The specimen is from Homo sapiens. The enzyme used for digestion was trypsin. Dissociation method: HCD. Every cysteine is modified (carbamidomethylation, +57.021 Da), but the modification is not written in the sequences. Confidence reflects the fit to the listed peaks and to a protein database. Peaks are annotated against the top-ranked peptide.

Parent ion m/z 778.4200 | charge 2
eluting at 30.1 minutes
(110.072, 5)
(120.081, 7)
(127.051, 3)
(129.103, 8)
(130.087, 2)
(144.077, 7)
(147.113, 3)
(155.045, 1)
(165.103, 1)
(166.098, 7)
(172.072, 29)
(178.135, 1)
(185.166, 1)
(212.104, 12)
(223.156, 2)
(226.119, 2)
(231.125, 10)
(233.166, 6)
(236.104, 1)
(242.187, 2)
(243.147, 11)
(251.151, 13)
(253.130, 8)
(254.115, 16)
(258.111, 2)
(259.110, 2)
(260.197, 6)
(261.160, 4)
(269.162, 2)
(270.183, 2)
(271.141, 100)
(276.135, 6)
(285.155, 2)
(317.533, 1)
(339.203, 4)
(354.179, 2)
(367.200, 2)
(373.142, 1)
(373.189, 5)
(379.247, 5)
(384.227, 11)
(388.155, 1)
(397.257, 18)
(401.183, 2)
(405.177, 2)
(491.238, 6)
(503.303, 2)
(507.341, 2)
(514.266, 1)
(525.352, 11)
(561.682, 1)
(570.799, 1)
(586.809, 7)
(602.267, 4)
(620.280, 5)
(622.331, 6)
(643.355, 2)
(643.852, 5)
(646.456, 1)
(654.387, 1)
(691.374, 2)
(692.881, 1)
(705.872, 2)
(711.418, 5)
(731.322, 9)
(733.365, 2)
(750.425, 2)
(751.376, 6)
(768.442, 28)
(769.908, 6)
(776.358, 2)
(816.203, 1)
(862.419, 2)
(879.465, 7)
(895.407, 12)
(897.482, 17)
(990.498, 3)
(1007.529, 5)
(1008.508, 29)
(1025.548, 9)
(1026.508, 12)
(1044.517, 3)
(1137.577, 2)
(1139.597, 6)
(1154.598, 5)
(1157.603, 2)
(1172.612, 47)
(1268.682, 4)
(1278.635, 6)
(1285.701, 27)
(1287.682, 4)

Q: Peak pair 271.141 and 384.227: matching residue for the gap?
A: Observed difference: 113.086. Matching residue: leucine or isoleucine (L/I). Residue mass: 113.084.

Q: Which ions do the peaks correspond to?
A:
| m/z | ion |
|---|---|
| 271.141 | b3 |
| 1172.612 | y10 |
| 172.072 | b2 |
| 1008.508 | y9-NH3 |
| 768.442 | y7 |
| 1285.701 | y11 |
| 397.257 | y3 |
| 897.482 | y8 |
| 254.115 | b3-NH3 |
| 251.151 | internal HL |
| 384.227 | b4 |
| 525.352 | y4 |
| 243.147 | a3 |
| 1025.548 | y9 |
| 253.130 | b3-H2O |
| 129.103 | y1-H2O |
| 879.465 | y8-H2O |
| 144.077 | a2 |
| 120.081 | imm F |
| 586.809 | y10++ |
| 276.135 | internal FQ |
| 260.197 | y2 |
| 233.166 | internal IF-CO |
| 769.908 | parent-NH3++ |
| 1278.635 | b12-H2O |
| 110.072 | imm H |
| 1007.529 | y9-H2O |
| 379.247 | y3-H2O |
| 711.418 | y6 |
| 1154.598 | y10-H2O |
| 261.160 | internal IF |
| 1268.682 | y11-NH3 |
| 147.113 | y1 |
| 223.156 | internal HL-CO |
| 643.355 | y11++ |
| 130.087 | y1-NH3 |
| 367.200 | b4-NH3 |
| 750.425 | y7-H2O |
| 507.341 | y4-H2O |
| 258.111 | internal QE |
| 270.183 | internal GVI |
| 242.187 | y2-H2O |
| 405.177 | internal FQE |
| 692.881 | y12++ |
| 514.266 | b5-NH3 |
| 155.045 | b2-NH3 |
| 654.387 | y5 |

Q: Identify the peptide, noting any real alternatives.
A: NGVIFQEGGEKHLK - very high, 99%

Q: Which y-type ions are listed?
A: y1, y2, y3, y4, y5, y6, y7, y8, y9, y10, y11 and y12.

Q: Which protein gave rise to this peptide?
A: THO complex subunit 2 (THOC2, Q8NI27), residues 751 to 764.

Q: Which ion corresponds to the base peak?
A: It is b3 at m/z 271.141: the first 3 residues (NGV), charge 1+.

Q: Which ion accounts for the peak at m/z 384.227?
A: m/z 384.227 = b4; the first 4 residues (NGVI), charge 1+.